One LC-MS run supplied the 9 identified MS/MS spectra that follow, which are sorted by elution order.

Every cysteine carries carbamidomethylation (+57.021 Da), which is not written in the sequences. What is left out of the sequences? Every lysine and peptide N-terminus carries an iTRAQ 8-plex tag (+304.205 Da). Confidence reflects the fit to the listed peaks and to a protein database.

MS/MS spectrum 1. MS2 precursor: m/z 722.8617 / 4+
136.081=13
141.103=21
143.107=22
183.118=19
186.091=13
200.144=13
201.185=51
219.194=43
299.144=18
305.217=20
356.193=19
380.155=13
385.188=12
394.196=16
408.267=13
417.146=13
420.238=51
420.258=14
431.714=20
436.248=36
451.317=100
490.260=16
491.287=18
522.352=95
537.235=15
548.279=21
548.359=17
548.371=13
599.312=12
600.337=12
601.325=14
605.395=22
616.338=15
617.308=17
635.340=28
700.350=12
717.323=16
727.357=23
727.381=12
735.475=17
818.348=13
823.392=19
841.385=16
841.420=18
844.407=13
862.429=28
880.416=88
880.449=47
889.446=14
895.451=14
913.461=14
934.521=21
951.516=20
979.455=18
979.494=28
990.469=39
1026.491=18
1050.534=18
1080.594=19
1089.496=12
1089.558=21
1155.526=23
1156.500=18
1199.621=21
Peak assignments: y1 +K at 451.317, y2 +A at 522.352, y4 +NV at 735.475, y7 +ESE at 1080.594, y22^2+ at 1199.621, b1 +D at 420.238, b4 +AGS at 635.340, b7 +TSG at 880.416, b8 +V at 979.494, b9 +A at 1050.534, y6-17 at 934.521, b4-18 at 617.308, b7-18 at 862.429
Suggested sequence: DAGSTSGVAASNASQTVESENVAK, fairly high
Elemental formula: C104[13C]14H198N34[15N]2O47 | Calculated monoisotopic mass: 2887.4620 Da | Share of listed intensity explained: 35% | Backbone bonds with an ion: 10 of 23 | Protein match: ZZ-type domain-containing protein (Ahy_A01g002202, A0A445EQK7) | Order taken from the database: G3-S4, T5-G7, A10-V17, E18-E20, N21-V22

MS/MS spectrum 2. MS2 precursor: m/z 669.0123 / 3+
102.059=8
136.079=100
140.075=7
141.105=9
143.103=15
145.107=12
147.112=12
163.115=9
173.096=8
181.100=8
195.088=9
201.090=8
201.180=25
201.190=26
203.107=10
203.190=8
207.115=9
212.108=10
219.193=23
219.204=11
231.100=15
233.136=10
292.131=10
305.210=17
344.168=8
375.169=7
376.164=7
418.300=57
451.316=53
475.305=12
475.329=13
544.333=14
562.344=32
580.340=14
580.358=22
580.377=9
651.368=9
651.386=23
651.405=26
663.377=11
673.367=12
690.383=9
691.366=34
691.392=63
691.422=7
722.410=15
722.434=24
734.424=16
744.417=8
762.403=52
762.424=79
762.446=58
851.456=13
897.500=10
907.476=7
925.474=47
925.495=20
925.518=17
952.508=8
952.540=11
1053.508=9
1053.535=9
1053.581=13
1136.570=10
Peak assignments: y1 +K at 451.316, y2 +E at 580.358, y3 +A at 651.405, y4 +A at 722.434, y6 +TE at 952.540, b1 +I at 418.300, b3 +GS at 562.344, b4 +E at 691.392, b5 +A at 762.424, b6 +Y at 925.495, b7 +Q at 1053.535, b3-18 at 544.333, b5-18 at 744.417, b6-18 at 907.476, b8-18 at 1136.570, a6 at 897.500, intact tag at 305.210
Suggested sequence: IGSEAYQTEAAEK, high
Elemental formula: C73[13C]14H141N21[15N]2O30 | Calculated monoisotopic mass: 2004.0625 Da | Share of listed intensity explained: 37% | Backbone bonds with an ion: 10 of 12 | Protein match: Alpha/beta hydrolase fold-3 domain-containing protein (Ahy_B08g092461, A0A444Y437) | Order taken from the database: G2-S3, T8-E9

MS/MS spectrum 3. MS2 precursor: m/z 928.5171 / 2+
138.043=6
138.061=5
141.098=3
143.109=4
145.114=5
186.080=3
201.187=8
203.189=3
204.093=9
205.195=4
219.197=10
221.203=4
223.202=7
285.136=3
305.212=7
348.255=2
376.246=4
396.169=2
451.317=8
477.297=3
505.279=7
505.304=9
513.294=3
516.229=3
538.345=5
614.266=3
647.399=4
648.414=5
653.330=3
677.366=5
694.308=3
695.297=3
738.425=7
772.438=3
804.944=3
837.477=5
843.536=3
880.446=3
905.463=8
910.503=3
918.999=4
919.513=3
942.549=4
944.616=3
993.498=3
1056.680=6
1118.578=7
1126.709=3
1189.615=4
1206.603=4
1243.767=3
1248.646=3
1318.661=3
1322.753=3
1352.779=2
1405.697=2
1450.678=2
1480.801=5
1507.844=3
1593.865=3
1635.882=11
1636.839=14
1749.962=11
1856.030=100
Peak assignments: y1 +K at 451.317, y2 +S at 538.345, y4 +AE at 738.425, y5 +V at 837.477, y11 at 1480.801, b1 +A at 376.246, b2 +E at 505.279, b4 +AT at 677.366, b6 +ID at 905.463, b8 +NV at 1118.578, b9 +A at 1189.615, b10 +E at 1318.661, b11 +S at 1405.697, b5-18 at 772.438, a1 at 348.255, a2 at 477.297, p-18^2+ at 919.513, intact tag at 305.212
Suggested sequence: AEATIDNVAESK, high
Elemental formula: C65[13C]14H134N20[15N]2O28 | Calculated monoisotopic mass: 1855.0148 Da | Share of listed intensity explained: 22% | Backbone bonds with an ion: 9 of 11 | Order taken from the database: A3-T4, I5-D6

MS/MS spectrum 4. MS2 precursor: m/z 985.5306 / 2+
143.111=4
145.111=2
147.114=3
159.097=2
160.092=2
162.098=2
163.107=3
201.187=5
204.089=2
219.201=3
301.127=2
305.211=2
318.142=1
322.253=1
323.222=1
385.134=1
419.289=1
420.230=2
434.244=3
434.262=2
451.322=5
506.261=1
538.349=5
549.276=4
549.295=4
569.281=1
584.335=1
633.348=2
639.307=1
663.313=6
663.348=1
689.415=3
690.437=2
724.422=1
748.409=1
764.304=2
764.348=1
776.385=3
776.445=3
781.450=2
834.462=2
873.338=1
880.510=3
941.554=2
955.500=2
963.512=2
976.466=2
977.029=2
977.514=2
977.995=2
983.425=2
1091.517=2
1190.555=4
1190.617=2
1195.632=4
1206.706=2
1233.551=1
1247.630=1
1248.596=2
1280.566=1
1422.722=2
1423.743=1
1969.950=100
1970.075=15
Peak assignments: y1 +K at 451.322, y2 +S at 538.349, y3 +W at 724.422, y4 +G at 781.450, y5 +V at 880.510, y8 +GEE at 1195.632, b1 +E at 434.262, p-17^2+ at 977.029, intact tag at 305.211
Suggested sequence: ENNIGEEVGWSK, fairly high
Elemental formula: C72[13C]14H136N22[15N]2O28 | Calculated monoisotopic mass: 1969.0366 Da | Share of listed intensity explained: 10% | Backbone bonds with an ion: 7 of 11 | Protein match: Transmembrane protein (Ahy_A09g046027, A0A445BNR9) | Order taken from the database: N2-I4, G5-E7

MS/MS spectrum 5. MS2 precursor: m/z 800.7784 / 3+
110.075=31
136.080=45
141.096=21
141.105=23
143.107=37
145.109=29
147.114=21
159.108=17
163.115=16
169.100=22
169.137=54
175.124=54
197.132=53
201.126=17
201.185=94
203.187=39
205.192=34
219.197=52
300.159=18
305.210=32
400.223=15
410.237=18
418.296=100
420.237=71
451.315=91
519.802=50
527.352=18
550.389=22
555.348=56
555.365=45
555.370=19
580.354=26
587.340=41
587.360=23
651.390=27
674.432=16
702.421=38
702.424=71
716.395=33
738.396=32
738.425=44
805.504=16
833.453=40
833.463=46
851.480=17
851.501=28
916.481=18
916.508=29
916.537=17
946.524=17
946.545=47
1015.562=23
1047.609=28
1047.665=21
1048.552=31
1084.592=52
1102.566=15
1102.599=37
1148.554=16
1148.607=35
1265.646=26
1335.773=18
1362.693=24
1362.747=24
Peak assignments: y5 at 587.360, y6 +E at 716.395, y8 +SI at 916.508, y10 +TM at 1148.607, y12 +LT at 1362.747, b1 +D at 420.237, b4^2+ +KAD at 519.802, y3-17 at 400.223, b7-18 at 1335.773
Suggested sequence: DKADLTTMSIEGLLER, fairly high
Elemental formula: C89[13C]14H178N26[15N]2O34S | Calculated monoisotopic mass: 2399.3191 Da | Share of listed intensity explained: 14% | Backbone bonds with an ion: 6 of 15 | Order taken from the database: K2-D4, L5-T6, T7-M8, S9-I10, G12-R16

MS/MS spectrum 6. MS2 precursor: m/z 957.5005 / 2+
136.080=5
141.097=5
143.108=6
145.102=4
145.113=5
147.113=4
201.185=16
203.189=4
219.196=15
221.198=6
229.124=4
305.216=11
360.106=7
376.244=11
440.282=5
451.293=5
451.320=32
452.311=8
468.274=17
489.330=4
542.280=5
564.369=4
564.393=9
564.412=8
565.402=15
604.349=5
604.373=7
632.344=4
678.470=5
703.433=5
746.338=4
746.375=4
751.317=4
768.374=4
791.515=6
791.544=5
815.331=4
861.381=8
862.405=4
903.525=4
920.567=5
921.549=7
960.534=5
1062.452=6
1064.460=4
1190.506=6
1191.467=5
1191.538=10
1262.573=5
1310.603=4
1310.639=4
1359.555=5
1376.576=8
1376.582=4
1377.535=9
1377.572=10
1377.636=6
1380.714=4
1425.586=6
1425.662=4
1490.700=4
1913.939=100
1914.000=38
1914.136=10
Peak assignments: y4 at 542.280, y6 +PE at 768.374, y10 at 1310.603, y11 +D at 1425.662, b1 +A at 376.244, b2 +I at 489.330, b3 +D at 604.349, b6 +EIN at 960.534
Suggested sequence: AIDEINWPEGFYR, fairly high
Elemental formula: C82[13C]7H128N21[15N]O25 | Calculated monoisotopic mass: 1912.9626 Da | Share of listed intensity explained: 7% | Backbone bonds with an ion: 6 of 12 | Protein match: Phosphoribosylamine--glycine ligase (Ahy_A02g005670, A0A445E7J0) | Order taken from the database: E4-N6, P8-E9, G10-R13

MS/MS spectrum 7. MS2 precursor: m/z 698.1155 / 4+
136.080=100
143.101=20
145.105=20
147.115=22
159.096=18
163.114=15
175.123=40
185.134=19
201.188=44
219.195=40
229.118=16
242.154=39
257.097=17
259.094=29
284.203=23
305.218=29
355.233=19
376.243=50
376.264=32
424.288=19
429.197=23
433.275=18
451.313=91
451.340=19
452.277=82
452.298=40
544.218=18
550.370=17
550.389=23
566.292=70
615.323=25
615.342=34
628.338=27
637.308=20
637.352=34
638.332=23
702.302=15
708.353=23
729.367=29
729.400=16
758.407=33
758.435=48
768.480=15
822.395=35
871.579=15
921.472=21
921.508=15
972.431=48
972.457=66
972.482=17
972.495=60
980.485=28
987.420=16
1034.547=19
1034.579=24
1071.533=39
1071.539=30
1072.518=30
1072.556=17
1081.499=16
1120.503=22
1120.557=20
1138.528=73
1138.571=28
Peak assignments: y4 at 566.292, y7 +NAA at 822.395, y9 +GT at 980.485, y11 +GT at 1138.528, b1 +F at 452.277, b2 +Y at 615.342, b3 +N at 729.400, b5 +QD at 972.482, b6 +V at 1071.539, y11-18 at 1120.557, a1 at 424.288, VIAA internal at 355.233
Suggested sequence: FYNQDVIAAVILGTGTNAAYVER, fairly high
Elemental formula: C119[13C]7H197N32[15N]O38 | Calculated monoisotopic mass: 2788.4702 Da | Share of listed intensity explained: 22% | Backbone bonds with an ion: 9 of 22 | Order taken from the database: Q4-D5, I7-L12, G13-T14, G15-T16, N17-A19, Y20-R23

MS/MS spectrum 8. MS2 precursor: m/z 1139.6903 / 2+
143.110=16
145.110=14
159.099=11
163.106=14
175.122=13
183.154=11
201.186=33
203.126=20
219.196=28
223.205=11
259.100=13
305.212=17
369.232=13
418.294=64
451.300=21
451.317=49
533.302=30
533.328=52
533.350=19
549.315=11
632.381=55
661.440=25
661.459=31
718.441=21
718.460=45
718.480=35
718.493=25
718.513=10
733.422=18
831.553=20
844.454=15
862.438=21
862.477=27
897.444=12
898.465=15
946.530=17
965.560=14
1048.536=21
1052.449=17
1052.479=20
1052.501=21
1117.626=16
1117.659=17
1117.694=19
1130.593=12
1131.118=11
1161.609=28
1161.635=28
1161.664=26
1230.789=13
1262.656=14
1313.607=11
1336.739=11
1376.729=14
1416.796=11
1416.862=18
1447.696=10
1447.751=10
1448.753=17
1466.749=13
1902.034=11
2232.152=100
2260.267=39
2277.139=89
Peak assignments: y1 +K at 451.317, y3 +PL at 661.459, y4 +G at 718.480, y5 +L at 831.553, y8 +TNA at 1117.694, y9 +L at 1230.789, y10 +W at 1416.862, b1 +L at 418.294, b2 +D at 533.328, b3 +V at 632.381, b5 +TE at 862.477, b7 +WL at 1161.635, b9 +TN at 1376.729, b10 +A at 1447.751, intact tag at 305.212
Suggested sequence: LDVTEWLTNALGPLK, high
Elemental formula: C91[13C]14H172N24[15N]2O29 | Calculated monoisotopic mass: 2277.3194 Da | Share of listed intensity explained: 31% | Backbone bonds with an ion: 11 of 14 | Order taken from the database: T4-E5, T8-N9, P13-L14

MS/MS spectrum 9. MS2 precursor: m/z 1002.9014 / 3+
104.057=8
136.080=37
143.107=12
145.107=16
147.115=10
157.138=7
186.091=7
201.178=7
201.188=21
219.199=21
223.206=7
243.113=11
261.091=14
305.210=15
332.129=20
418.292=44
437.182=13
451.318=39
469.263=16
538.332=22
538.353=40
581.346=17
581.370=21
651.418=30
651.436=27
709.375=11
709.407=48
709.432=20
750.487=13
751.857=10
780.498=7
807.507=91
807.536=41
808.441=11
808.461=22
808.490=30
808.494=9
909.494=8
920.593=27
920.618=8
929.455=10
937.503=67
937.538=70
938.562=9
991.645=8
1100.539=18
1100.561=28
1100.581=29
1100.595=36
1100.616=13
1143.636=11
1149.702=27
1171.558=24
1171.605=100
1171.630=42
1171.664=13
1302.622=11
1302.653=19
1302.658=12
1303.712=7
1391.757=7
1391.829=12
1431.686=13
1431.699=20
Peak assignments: y1 +K at 451.318, y2 +S at 538.353, y3 +L at 651.436, y5 +GV at 807.536, y6 +I at 920.618, y7 +A at 991.645, y9 +GT at 1149.702, y12 +GNA at 1391.829, b1 +L at 418.292, b2 +Y at 581.370, b3 +Q at 709.407, b4 +V at 808.490, b5 +E at 937.538, b6 +Y at 1100.595, b7 +A at 1171.630, b8 +M at 1302.658, b9 +E at 1431.699, y8-17^2+ at 538.332, y16-18^2+ at 909.494, a4 at 780.498, a7 at 1143.636, AME internal at 332.129
Suggested sequence: LYQVEYAMEAIGNAGTAIGVLSK, high
Elemental formula: C121[13C]14H220N32[15N]2O40S | Calculated monoisotopic mass: 3005.6357 Da | Share of listed intensity explained: 41% | Backbone bonds with an ion: 17 of 22 | Protein match: Proteasome subunit alpha type (Ahy_B04g071125, A0A444ZK37) | Order taken from the database: A10-I11, G12-A14, G15-T16, G19-V20

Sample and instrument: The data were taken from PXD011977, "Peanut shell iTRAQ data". The sample analysed here came from Arachis hypogaea. Recorded for this sample: run type: fraction series; material: shell; extract: high-pH reversed-phase peptide fraction; itraq channels: mixed treatment conditions. The proteins were cleaved with trypsin. Acquired on TripleTOF 5600.